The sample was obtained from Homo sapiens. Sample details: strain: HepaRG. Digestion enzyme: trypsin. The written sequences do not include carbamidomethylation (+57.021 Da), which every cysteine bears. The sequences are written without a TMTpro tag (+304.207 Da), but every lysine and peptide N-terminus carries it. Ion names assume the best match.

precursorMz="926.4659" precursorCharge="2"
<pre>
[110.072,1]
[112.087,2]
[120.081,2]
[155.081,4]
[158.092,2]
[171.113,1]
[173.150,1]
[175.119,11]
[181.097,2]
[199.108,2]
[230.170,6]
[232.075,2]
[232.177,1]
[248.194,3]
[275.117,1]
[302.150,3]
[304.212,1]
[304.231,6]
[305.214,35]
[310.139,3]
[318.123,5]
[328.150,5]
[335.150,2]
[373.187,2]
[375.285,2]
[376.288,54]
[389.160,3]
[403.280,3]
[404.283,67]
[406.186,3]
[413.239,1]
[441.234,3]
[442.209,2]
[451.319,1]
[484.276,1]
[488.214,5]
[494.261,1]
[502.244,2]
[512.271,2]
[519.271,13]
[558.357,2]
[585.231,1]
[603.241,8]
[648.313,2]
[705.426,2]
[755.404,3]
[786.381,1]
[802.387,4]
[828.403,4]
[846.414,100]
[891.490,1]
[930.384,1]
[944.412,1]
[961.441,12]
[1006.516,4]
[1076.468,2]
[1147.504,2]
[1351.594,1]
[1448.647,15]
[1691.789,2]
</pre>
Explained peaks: 846.41 y7, 404.28 b1, 376.29 a1, 305.21 tag ion, 1448.65 y13, 519.27 y4, 961.44 y8, 175.12 y1, 603.24 internal PGFADD, 328.15 internal PTE, 318.12 y2-NH3, 488.21 internal PGFAD, 1006.52 b7, 828.40 y7-H2O, 155.08 internal PG, 441.23 internal PTEL, 302.15 internal PGF, 310.14 internal PTE-H2O, 406.19 y3, 389.16 y3-NH3, 335.15 y2, 181.10 internal PT-H2O, 120.08 imm. F, 512.27 internal PTELA, 199.11 internal PT, 373.19 internal PGFA, 158.09 y1-NH3, 112.09 imm. R-NH3, 232.08 internal AC, 1147.50 y10, 705.43 b4, 648.31 y5, 1076.47 y9, 502.24 y4-NH3, 558.36 b3, 891.49 b6, 944.41 y8-NH3, 1351.59 y12, 171.11 internal PT-CO
Shortlist:
1. VPGFADDPTELACR, almost certain, 99%
PTMs: only the fixed ones
Precursor mass error: +0.8 ppm